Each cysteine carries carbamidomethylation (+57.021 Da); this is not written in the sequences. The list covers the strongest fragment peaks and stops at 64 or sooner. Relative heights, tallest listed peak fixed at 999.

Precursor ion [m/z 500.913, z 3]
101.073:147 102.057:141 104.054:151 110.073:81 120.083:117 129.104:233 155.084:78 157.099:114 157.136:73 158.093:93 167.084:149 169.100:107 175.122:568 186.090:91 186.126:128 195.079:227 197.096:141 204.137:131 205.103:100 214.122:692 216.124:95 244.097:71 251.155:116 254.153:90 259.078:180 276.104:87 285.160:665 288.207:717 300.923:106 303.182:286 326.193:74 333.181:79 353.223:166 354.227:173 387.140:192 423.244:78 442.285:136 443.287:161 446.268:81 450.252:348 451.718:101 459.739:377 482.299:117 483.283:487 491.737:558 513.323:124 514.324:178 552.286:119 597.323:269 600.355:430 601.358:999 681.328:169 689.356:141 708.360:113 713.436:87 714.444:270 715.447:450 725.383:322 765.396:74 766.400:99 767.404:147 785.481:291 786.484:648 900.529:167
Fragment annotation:
ion	m/z
y2 +GK	204.137
y3 +E	333.181
y4 +L	446.268
y6 +DQ	689.356
b2 +HL	251.155
b4 +TA	423.244
b5 +E	552.286
b6 +E	681.328
y1-H2O	129.104
y2-H2O	186.126
imm Q	101.073
imm E	102.057
imm M	104.054
imm H	110.073
Possible sequences:
- HLTAEEMDQLEGK: high, 90%
Modifications: none | Monoisotopic mass: 1499.6926 Da | Share of listed intensity explained: 13% | Bond coverage: 8 of 12 | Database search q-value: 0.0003 | Protein's organism: Brochothrix thermosphacta
Probably mixed in: QM[+15.9949]QFFGAR, 2+, precursor 500.74. Ions: y1 175.122, b2 276.104, y3 303.182, y4 450.252, y5 597.323, y6 725.383

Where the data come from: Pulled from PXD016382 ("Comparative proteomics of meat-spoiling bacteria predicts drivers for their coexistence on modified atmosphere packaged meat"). The sample: material: bacterial cells; medium: meat simulation medium; time: exponential growth phase. Proteolytic enzyme: trypsin. Fragmentation by HCD; spectra measured on Q Exactive HF-X.